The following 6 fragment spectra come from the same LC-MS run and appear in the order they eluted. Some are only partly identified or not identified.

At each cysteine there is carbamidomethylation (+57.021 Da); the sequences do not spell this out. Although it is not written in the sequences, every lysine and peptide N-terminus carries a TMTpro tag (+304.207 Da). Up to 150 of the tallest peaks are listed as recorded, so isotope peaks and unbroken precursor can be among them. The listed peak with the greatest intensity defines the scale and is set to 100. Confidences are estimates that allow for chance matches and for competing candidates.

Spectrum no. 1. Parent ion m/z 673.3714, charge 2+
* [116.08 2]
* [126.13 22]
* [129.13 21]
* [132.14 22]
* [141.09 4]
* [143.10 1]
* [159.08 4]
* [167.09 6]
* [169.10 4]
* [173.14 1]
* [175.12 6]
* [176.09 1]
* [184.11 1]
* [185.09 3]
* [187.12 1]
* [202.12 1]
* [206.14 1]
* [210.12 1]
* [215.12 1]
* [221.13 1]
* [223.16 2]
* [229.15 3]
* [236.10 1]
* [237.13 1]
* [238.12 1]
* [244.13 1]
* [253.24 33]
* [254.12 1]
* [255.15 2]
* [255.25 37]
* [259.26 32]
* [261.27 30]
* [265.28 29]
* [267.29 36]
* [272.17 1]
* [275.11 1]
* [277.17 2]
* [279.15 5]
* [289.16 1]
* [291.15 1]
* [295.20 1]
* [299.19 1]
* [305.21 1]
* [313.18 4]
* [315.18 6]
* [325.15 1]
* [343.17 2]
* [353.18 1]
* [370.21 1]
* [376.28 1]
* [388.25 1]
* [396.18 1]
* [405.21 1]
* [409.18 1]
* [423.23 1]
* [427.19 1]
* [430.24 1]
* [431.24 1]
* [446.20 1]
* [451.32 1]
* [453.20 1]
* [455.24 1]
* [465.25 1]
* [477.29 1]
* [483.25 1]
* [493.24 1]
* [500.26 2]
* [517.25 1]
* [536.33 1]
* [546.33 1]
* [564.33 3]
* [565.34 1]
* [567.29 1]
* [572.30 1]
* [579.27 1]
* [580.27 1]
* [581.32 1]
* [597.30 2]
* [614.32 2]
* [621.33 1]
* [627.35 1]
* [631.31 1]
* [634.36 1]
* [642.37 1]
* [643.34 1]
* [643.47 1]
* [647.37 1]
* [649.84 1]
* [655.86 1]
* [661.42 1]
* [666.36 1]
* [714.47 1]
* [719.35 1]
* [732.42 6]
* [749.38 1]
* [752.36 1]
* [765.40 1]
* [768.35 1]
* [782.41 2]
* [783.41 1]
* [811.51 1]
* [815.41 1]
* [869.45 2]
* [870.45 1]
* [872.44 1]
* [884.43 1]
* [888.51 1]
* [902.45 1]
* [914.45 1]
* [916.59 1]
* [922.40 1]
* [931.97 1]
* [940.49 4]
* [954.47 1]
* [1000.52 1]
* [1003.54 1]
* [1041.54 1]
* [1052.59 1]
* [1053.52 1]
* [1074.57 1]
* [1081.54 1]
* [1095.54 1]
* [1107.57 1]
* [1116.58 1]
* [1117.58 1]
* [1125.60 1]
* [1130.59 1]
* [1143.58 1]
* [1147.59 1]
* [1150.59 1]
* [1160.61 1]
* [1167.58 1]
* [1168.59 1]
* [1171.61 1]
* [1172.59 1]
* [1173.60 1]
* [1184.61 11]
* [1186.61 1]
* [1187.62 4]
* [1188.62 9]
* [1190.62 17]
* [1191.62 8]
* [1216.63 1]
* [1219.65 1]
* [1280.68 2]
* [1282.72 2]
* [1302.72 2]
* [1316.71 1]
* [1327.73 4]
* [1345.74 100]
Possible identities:
1) TASPAPSSAPR | 85%
Error: -2.9 ppm
Assigned peaks: 175.12 [y1+] | 430.24 [y4+] | 614.32 [y6+] | 782.41 [y8+] | 869.45 [y9+] | 940.49 [y10+] | 564.33 [b3+] | 732.42 [b5+] | 1003.54 [b8+] | 1074.57 [b9+] | 1171.61 [b10+] | 255.15 [y2-NH3+] | 597.30 [y6-NH3+] | 765.40 [y8-NH3+] | 546.33 [b3-H2O+] | 536.33 [a3+] | 1345.74 [precursor+] | 305.21 [whole tag] | 126.13 [reporter ion] | 129.13 [reporter ion] | 132.14 [reporter ion] | 783.41 [y8+ isotope] | 870.45 [y9+ isotope]

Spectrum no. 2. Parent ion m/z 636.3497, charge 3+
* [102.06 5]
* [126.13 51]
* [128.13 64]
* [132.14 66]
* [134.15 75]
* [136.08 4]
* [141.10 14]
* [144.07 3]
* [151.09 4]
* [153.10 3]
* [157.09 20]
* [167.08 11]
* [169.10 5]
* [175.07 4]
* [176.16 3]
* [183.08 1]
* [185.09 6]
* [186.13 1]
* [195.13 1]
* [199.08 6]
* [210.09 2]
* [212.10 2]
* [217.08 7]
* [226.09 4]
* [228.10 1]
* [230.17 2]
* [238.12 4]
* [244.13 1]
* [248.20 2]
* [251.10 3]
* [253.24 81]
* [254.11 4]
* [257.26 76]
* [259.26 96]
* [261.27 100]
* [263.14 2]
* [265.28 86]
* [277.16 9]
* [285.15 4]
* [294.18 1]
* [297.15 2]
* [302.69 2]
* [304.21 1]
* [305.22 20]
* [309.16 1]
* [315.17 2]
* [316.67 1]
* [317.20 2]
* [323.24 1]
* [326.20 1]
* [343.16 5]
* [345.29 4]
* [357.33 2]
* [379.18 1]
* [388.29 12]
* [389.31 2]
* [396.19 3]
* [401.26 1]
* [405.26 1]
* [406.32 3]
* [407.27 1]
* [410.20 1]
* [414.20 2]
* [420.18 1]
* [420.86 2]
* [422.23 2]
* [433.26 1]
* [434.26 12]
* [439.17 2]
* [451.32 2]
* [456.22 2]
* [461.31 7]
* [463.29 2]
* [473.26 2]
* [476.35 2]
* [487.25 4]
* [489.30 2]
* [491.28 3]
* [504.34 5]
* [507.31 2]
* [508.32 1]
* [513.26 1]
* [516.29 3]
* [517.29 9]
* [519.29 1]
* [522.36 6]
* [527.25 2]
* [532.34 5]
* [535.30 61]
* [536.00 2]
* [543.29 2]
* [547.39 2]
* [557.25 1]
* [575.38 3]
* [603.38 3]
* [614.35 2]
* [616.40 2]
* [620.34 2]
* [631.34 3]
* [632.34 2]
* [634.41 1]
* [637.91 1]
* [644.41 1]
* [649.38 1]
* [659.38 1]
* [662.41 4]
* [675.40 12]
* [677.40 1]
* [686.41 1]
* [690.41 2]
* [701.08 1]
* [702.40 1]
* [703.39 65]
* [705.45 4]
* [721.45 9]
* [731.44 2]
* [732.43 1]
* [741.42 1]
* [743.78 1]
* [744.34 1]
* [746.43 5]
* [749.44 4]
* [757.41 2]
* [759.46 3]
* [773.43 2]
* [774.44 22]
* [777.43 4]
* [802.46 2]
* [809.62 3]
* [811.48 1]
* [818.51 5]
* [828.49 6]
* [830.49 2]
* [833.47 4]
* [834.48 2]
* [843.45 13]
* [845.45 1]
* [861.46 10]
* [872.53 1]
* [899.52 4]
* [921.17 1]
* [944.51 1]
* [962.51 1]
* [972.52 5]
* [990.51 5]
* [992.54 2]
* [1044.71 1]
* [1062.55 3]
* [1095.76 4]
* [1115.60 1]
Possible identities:
1) ETPAASEAPSS[-18.0106]AAK | 65%
2) ETPAASEAPS[-18.0106]SAAK | 10%
Assigned peaks, assuming the first: 451.32 [y1+] | 522.36 [y2+] | 662.41 [y4+] | 749.44 [y5+] | 434.26 [b1+] | 535.30 [b2+] | 703.39 [b4+] | 774.44 [b5+] | 861.46 [b6+] | 990.51 [b7+] | 504.34 [y2-H2O+] | 575.38 [y3-H2O+] | 644.41 [y4-H2O+] | 731.44 [y5-H2O+] | 732.43 [y5-NH3+] | 828.49 [y6-H2O+] | 899.52 [y7-H2O+] | 1115.60 [y9-H2O+] | 517.29 [b2-H2O+] | 614.35 [b3-H2O+] | 843.45 [b6-H2O+] | 507.31 [a2+] | 675.40 [a4+] | 746.43 [a5+] | 962.51 [a7+] | 210.09 [internal SS[-18.0106]A-H2O] | 212.10 [internal S[-18.0106]AA] | 228.10 [internal SS[-18.0106]A] | 254.11 [internal PSS[-18.0106]] | 396.19 [internal PSS[-18.0106]AA] | 126.13 [reporter ion] | 128.13 [reporter ion] | 132.14 [reporter ion] | 134.15 [reporter ion] | 508.32 [a2+ isotope]

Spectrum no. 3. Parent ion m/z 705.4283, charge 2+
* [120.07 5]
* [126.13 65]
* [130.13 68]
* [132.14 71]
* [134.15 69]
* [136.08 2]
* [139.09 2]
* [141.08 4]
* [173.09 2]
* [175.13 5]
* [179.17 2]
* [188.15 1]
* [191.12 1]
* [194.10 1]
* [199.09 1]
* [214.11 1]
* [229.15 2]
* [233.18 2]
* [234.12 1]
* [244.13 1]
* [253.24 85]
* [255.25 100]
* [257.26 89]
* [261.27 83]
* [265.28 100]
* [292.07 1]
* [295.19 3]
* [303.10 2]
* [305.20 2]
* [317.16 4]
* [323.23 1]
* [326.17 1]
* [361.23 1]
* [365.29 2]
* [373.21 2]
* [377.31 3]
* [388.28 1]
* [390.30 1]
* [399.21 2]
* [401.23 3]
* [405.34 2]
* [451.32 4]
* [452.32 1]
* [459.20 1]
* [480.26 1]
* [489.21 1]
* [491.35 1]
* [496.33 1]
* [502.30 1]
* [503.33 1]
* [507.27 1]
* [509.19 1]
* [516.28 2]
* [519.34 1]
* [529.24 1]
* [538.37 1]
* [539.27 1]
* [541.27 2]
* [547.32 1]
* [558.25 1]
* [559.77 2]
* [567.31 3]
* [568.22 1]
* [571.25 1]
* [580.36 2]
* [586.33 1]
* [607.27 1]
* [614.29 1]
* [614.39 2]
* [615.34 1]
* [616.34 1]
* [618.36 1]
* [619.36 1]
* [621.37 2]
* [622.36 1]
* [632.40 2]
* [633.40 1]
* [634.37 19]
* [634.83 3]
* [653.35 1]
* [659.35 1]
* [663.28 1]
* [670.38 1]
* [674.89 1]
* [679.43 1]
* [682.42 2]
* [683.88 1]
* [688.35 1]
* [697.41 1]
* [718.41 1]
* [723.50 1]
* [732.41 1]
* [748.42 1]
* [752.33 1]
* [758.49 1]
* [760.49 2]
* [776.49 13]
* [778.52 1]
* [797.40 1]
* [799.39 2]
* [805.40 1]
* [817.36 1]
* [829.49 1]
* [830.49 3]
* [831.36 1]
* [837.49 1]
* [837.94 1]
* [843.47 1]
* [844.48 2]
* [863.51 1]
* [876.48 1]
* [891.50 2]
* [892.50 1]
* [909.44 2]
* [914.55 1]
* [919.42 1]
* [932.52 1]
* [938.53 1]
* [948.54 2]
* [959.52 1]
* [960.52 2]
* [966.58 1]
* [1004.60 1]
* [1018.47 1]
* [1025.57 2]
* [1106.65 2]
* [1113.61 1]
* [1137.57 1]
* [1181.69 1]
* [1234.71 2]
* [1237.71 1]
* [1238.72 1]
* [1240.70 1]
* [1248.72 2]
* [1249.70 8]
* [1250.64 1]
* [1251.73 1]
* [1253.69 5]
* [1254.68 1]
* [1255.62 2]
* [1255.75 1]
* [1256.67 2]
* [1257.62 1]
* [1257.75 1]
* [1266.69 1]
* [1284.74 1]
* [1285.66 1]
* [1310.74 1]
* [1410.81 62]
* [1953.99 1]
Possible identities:
1) TLDPVEK | 50%
Assigned peaks: 451.32 [y1+] | 580.36 [y2+] | 679.43 [y3+] | 776.49 [y4+] | 891.50 [y5+] | 1004.60 [y6+] | 519.34 [b2+] | 634.37 [b3+] | 830.49 [b5+] | 959.52 [b6+] | 491.35 [a2+] | 126.13 [reporter ion] | 130.13 [reporter ion] | 132.14 [reporter ion] | 134.15 [reporter ion] | 452.32 [y1+ isotope] | 892.50 [y5+ isotope]

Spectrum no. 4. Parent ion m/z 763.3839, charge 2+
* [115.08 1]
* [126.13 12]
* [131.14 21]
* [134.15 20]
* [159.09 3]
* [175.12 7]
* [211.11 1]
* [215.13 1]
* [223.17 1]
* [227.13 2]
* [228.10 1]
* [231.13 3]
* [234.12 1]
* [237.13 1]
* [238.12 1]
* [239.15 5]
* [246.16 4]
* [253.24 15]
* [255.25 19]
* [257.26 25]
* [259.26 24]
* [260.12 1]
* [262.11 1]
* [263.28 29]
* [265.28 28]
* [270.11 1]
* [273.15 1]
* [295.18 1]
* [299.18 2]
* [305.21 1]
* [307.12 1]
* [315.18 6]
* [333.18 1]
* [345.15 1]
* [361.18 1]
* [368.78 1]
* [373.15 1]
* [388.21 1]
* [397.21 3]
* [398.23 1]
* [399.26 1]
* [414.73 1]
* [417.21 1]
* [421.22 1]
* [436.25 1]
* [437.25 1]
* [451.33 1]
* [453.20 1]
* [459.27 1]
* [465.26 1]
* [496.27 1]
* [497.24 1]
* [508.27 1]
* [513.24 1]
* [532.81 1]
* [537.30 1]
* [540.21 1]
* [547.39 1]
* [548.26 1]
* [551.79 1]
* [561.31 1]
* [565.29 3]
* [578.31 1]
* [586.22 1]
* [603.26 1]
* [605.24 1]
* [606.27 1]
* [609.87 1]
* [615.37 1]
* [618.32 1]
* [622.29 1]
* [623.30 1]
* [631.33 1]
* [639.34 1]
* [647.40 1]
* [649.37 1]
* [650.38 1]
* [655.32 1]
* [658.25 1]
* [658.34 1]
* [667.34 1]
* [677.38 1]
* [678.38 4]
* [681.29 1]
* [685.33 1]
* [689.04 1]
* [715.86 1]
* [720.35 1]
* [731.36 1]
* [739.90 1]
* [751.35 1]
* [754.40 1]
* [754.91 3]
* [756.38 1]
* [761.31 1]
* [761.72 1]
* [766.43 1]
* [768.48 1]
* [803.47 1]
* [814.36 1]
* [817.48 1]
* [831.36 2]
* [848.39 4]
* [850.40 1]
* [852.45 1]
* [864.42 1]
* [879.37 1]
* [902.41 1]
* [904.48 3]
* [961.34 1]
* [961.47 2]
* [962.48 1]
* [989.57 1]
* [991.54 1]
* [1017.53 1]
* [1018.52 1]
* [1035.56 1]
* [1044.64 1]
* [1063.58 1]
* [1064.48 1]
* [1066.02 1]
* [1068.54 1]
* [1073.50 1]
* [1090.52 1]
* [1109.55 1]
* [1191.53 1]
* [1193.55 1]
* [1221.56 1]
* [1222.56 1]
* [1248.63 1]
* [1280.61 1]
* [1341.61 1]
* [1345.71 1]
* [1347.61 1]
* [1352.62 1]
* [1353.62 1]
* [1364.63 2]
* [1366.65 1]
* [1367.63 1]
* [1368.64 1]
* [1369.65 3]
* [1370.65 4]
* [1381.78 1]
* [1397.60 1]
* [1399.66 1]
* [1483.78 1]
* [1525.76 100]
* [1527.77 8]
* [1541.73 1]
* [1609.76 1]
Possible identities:
1) MELPENFDAR | 90%
Error: -2.3 ppm
Taxon: Cricetulus griseus
Assigned peaks: 175.12 [y1+] | 246.16 [y2+] | 361.18 [y3+] | 622.29 [y5+] | 848.39 [y7+] | 961.47 [y8+] | 1090.52 [y9+] | 436.25 [b1+] | 565.29 [b2+] | 678.38 [b3+] | 904.48 [b5+] | 1018.52 [b6+] | 1280.61 [b8+] | 831.36 [y7-NH3+] | 1073.50 [y9-NH3+] | 537.30 [a2+] | 650.38 [a3+] | 1525.76 [precursor+] | 305.21 [whole tag] | 126.13 [reporter ion] | 131.14 [reporter ion] | 134.15 [reporter ion] | 437.25 [b1+ isotope] | 623.30 [y5+ isotope] | 962.48 [y8+ isotope]

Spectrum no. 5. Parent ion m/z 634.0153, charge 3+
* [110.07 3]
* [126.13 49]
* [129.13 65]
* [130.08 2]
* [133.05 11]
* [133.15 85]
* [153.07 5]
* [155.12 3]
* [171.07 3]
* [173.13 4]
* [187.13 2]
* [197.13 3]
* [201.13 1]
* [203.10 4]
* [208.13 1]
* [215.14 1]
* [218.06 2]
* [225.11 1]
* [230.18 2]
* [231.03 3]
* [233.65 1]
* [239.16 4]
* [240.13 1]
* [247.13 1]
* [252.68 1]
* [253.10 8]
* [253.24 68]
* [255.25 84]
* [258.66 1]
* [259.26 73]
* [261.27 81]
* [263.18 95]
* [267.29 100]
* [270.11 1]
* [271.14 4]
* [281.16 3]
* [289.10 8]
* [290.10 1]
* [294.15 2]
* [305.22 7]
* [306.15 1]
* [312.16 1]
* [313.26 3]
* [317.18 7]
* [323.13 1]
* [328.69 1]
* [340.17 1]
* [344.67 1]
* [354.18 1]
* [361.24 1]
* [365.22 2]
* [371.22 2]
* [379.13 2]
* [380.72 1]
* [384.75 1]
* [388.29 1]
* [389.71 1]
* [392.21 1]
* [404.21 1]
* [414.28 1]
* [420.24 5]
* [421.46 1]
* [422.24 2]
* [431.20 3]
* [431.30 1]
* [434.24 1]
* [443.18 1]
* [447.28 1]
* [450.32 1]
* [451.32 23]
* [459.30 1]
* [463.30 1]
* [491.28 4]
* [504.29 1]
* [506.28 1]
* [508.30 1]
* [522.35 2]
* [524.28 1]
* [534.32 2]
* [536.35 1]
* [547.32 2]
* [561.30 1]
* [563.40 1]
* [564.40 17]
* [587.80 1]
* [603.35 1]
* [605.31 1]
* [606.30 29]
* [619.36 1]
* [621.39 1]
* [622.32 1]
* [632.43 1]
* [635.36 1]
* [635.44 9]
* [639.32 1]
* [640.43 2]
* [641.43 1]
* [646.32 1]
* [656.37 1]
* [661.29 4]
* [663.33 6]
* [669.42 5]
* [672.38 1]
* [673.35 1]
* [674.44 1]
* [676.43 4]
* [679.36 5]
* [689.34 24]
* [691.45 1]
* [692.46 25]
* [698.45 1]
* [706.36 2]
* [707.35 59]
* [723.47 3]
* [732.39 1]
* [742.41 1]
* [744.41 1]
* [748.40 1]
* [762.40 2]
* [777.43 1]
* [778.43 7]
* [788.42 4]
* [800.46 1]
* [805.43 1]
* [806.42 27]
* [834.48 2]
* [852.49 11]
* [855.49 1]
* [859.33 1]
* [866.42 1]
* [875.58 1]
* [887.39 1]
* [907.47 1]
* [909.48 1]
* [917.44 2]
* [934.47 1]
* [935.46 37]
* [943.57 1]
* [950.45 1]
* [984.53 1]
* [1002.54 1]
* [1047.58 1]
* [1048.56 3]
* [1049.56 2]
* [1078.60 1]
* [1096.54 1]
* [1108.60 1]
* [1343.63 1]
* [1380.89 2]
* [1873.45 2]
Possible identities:
1) DADTVELCGALK | 99%
Error: -1.5 ppm
Assigned peaks: 451.32 [y1+] | 564.40 [y2+] | 692.46 [y4+] | 852.49 [y5+] | 420.24 [b1+] | 491.28 [b2+] | 606.30 [b3+] | 707.35 [b4+] | 806.42 [b5+] | 935.46 [b6+] | 1048.56 [b7+] | 732.39 [y11-NH3++] | 689.34 [b4-H2O+] | 788.42 [b5-H2O+] | 679.36 [a4+] | 778.43 [a5+] | 907.47 [a6+] | 289.10 [internal CGA] | 126.13 [reporter ion] | 129.13 [reporter ion] | 133.15 [reporter ion] | 290.10 [internal CGA isotope] | 1049.56 [b7+ isotope]

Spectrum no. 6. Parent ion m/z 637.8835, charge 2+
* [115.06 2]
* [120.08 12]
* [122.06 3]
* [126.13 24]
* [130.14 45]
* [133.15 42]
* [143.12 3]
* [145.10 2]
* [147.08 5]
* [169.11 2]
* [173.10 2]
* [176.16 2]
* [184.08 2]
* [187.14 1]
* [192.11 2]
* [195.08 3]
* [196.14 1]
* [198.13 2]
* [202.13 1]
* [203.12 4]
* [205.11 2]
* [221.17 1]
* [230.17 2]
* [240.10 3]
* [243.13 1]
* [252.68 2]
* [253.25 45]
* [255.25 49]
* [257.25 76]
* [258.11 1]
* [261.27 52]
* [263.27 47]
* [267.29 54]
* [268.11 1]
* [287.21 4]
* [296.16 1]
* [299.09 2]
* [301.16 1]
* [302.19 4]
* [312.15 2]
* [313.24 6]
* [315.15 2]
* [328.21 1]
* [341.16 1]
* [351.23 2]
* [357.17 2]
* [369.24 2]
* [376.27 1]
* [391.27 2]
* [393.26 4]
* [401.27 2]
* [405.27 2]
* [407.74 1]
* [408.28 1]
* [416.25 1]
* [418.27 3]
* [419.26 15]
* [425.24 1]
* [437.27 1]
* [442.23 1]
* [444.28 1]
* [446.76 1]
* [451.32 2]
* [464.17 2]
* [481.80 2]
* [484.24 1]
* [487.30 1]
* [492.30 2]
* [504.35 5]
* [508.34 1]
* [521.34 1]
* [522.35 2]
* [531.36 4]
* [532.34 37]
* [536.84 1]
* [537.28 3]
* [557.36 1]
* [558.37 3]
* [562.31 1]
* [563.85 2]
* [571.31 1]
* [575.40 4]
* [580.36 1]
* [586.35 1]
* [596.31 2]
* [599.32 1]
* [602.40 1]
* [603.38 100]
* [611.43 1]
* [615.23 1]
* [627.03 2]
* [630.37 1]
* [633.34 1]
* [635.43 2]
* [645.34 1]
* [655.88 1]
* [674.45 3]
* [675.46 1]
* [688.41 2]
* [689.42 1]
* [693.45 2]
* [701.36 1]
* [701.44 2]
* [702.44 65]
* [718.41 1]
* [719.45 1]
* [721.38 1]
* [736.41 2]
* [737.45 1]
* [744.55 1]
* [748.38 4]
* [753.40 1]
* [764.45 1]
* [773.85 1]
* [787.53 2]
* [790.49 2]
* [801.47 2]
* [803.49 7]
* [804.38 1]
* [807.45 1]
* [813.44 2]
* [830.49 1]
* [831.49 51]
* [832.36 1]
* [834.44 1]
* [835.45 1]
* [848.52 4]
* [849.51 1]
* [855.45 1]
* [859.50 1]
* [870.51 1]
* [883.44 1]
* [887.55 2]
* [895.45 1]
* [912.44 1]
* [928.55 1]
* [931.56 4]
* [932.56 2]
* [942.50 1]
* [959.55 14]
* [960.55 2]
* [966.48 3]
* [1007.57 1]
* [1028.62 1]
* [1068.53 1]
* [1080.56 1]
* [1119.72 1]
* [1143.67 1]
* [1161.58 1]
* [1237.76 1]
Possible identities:
1) NLAVEQLAL | 95%
Error: -3.3 ppm
Assigned peaks: 444.28 [y4+] | 419.26 [b1+] | 532.34 [b2+] | 603.38 [b3+] | 702.44 [b4+] | 831.49 [b5+] | 959.55 [b6+] | 1143.67 [b8+] | 586.35 [b3-NH3+] | 504.35 [a2+] | 674.45 [a4+] | 803.49 [a5+] | 357.17 [internal VEQ] | 442.23 [internal EQLA] | 126.13 [reporter ion] | 130.14 [reporter ion] | 133.15 [reporter ion] | 675.46 [a4+ isotope] | 960.55 [b6+ isotope]

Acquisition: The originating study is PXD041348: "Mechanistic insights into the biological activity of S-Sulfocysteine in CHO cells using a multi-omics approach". The sample originates from Cricetulus griseus. The sample: run type: fraction series; strain: CHO-K1 GS; material: cells; extract: tryptic peptides, high pH reversed-phase fraction; fraction: fraction 2. The digest was prepared with trypsin. For these measurements the instrument was timsTOF Pro.